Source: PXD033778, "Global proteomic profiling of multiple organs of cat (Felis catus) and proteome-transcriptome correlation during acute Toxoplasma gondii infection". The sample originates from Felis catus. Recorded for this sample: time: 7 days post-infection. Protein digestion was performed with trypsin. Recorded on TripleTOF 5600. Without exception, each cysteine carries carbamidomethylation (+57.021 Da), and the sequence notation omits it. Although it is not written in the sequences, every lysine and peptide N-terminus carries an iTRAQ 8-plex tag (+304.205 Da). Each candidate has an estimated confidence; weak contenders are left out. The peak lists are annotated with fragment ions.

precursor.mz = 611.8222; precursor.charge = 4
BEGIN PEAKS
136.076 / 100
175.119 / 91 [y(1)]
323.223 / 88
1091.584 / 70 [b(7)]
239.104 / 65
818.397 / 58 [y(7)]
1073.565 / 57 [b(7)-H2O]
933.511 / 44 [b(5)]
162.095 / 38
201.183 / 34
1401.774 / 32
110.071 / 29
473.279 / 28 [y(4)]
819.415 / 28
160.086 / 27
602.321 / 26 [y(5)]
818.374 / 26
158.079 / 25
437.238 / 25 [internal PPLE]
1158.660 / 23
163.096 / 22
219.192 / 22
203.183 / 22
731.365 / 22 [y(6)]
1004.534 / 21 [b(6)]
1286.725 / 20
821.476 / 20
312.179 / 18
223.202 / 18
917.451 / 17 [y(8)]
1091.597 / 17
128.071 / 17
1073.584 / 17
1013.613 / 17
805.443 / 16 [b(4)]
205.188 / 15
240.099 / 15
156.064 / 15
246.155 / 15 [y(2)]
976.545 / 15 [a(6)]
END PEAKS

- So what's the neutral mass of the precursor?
  2443.260 Da [(m/z − 1.00728) × 4].

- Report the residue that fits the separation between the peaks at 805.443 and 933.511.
  The gap amounts to 128.068; the matching residue is glutamine (Q) at residue mass 128.059.

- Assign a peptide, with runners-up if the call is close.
  RSEQQASPPLEVSEEQVAR
Assignment confidence: very strong, 99%

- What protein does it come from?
  UBA domain-containing protein (UBAC2, A0ABI7YZW3), residues 390 to 408.

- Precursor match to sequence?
  Computed m/z 611.8225, giving -0.5 ppm error.

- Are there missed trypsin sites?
  1, located after R1.